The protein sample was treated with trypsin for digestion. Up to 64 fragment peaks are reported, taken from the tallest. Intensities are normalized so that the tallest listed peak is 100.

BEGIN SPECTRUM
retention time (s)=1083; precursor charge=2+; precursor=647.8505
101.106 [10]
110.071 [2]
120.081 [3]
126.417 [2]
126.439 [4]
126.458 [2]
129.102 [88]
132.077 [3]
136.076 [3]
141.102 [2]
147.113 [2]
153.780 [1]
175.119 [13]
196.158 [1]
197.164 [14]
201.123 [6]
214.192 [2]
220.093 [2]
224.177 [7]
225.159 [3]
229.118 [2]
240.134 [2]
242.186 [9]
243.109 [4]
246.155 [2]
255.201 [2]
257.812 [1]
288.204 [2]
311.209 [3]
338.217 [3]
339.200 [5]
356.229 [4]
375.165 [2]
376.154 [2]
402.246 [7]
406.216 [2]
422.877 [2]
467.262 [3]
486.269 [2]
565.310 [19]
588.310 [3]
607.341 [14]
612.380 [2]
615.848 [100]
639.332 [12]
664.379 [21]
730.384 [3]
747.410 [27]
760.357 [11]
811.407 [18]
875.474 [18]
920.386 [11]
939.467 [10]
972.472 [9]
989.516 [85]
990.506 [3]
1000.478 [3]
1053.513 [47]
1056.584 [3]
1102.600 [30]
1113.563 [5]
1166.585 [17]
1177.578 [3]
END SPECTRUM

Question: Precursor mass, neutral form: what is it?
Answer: 1293.686 Da. Working: subtract the proton mass 1.00728 from the m/z, then multiply by 2.

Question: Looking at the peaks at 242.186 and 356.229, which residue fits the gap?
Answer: Between the peaks lies a gap of 114.043, matching asparagine (N), for which the residue mass is 114.043.

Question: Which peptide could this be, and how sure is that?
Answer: KINQM[Oxidation]VYNLR
Posterior probability: 99%

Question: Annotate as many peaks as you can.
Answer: a1 (101.106), immonium Y (136.076), y1 (175.119), a2 (214.192), b2-H2O (224.177), b2-NH3 (225.159), b2 (242.186), y2 (288.204), b3-H2O (338.217), b3-NH3 (339.200), b3 (356.229), y3 (402.246), y6²⁺ (406.216), b4-NH3 (467.262), y4 (565.310), p-CH4SO²⁺ (615.848), p-NH3²⁺ (639.332), y5 (664.379), b6 (730.384), y6-CH4SO (747.410), y6 (811.407), y7-CH4SO (875.474), y7 (939.467), y8-CH4SO (989.516), y8 (1053.513), b9-CH4SO (1056.584), y9-CH4SO (1102.600), y9 (1166.585)
Probably mixed in: DIM[Oxidation]C[Carbamidomethyl]GDEAAAAR (2+), giving b2 (229.118), y2 (246.155), b3 (376.154), y6 (588.310), y8 (760.357), y9 (920.386)